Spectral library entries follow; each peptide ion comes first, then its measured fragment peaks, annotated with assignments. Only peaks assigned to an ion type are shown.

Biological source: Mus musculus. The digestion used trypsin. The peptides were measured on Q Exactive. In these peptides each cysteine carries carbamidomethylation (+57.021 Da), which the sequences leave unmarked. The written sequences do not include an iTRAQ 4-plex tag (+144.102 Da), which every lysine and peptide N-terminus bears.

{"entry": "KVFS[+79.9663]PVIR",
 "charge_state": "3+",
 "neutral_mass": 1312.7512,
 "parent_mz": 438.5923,
 "masses": [175.119, 405.932, 209.155, 484.324, 366.735, 120.081, 415.262, 700.413, 258.691, 553.346, 158.092, 145.109, 271.177, 799.482, 464.795, 197.128, 387.272, 169.134, 288.203, 242.666, 112.087, 332.225, 928.580, 467.298, 417.308, 213.159, 732.464],
 "heights": [999, 754, 669, 659, 654, 495, 301, 253, 246, 223, 211, 207, 200, 179, 176, 160, 146, 142, 138, 104, 102, 93, 91, 86, 39, 39, 34],
 "ion": ["y1", "parent-H3PO4+++", "b1++", "y4", "b4-H3PO4++", "imm(F)", "b5-H3PO4++", "y6-H3PO4", "b2++", "y5-H3PO4", "y1-NH3", "intact tag", "y2-NH3", "y7-H3PO4", "b6-H3PO4++", "internal-PV", "y3", "internal-PV-CO", "y2", "y4++", "imm(R-NH3)", "b3++", "b6-H3PO4", "y4-NH3", "b1", "internal-VI", "b4-H3PO4"]}
Posterior probability: 0.99

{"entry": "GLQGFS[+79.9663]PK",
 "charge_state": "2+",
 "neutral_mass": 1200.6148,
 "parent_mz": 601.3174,
 "masses": [388.268, 552.326, 202.130, 291.215, 443.273, 315.215, 287.220, 145.109, 500.295, 716.383, 415.279, 457.289, 174.135, 604.360, 661.378, 120.081, 619.368, 789.434, 370.257, 902.525, 101.071, 647.365, 274.187],
 "heights": [999, 460, 388, 350, 342, 328, 224, 203, 193, 193, 131, 114, 109, 104, 91, 79, 71, 60, 33, 27, 25, 20, 18],
 "ion": ["y2", "parent-H3PO4++", "b1", "y1", "b3", "b2", "a2", "intact tag", "b4", "b6-H3PO4", "a3", "y3-H3PO4", "a1", "y4-H3PO4", "y5-H3PO4", "imm(F)", "a5", "y6-H3PO4", "y2-H2O", "y7-H3PO4", "imm(Q)", "b5", "y1-NH3"]}
Posterior probability: 0.99

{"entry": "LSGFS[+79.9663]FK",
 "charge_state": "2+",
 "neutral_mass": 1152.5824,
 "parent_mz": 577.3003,
 "masses": [798.426, 145.110, 291.214, 528.310, 438.283, 507.306, 230.198, 711.395, 120.081, 258.193, 654.374, 402.246, 521.320, 618.338, 549.316, 384.237, 345.227],
 "heights": [999, 976, 784, 583, 359, 281, 254, 246, 244, 210, 201, 182, 123, 101, 34, 30, 26],
 "ion": ["y6-H3PO4", "intact tag", "y1", "parent-H3PO4++", "y2", "y3-H3PO4", "a1", "y5-H3PO4", "imm(F)", "b1", "y4-H3PO4", "b3", "a4", "b5-H3PO4", "b4", "b3-H2O", "b2"]}
Posterior probability: 0.99

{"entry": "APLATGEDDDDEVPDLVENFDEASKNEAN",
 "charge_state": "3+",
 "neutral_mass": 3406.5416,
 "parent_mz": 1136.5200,
 "masses": [213.087, 326.171, 497.321, 426.283, 1373.584, 185.092, 133.061, 145.109, 245.077, 244.093, 580.357, 120.081, 806.409, 102.055, 216.146, 425.239, 1245.537, 784.431, 719.381, 598.369, 1244.535, 877.445, 789.384, 1472.652, 655.387, 229.118, 1014.486, 554.282, 989.466, 204.098, 211.144, 398.288, 899.459, 187.072, 226.082, 1494.640, 188.151, 201.123, 860.425, 312.156, 603.321, 1129.507, 231.061, 1345.584, 315.130],
 "heights": [999, 629, 320, 307, 192, 179, 174, 160, 155, 134, 132, 131, 126, 122, 121, 115, 114, 109, 107, 100, 98, 80, 78, 72, 71, 45, 44, 44, 42, 41, 39, 39, 38, 36, 35, 34, 34, 32, 32, 32, 31, 31, 31, 30, 30],
 "ion": ["internal-PD", "internal-EVP", "b4", "b3", "b12", "internal-PD-CO", "y1", "intact tag", "internal-ED", "internal-EN", "b5-H2O", "imm(F)", "y6", "imm(E)", "b1", "internal-VPDL", "b11 iso1", "b7", "y5", "b5", "b11", "y7", "y6-NH3", "b13", "b6", "internal-EV", "b9", "internal-PDLVE", "y8-NH3", "y2", "internal-PL", "a3", "b8", "y2-NH3", "internal-EN-H2O", "y12-NH3", "a1", "internal-EV-CO", "y7-NH3", "internal-VPD", "internal-SKNE", "b10", "internal-DD", "a12", "y3-H2O"]}
Posterior probability: 0.99

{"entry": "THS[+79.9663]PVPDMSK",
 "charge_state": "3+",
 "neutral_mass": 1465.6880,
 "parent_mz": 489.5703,
 "masses": [509.288, 452.238, 624.314, 721.368, 213.087, 291.215, 378.247, 275.149, 185.092, 145.109, 110.072, 361.187, 648.359, 226.623, 383.217, 246.158, 549.290, 275.612, 606.301, 104.053],
 "heights": [999, 991, 608, 600, 588, 580, 565, 367, 319, 239, 185, 176, 142, 130, 121, 72, 59, 52, 42, 36],
 "ion": ["y3", "b3-H3PO4", "y4", "y5", "internal-PD", "y1", "y2", "b4-H3PO4++", "internal-PD-CO", "intact tag", "imm(H)", "y5++", "b5-H3PO4", "b3-H3PO4++", "b2", "b1", "b4-H3PO4", "b3++", "y4-H2O", "imm(M)"]}
Posterior probability: 0.99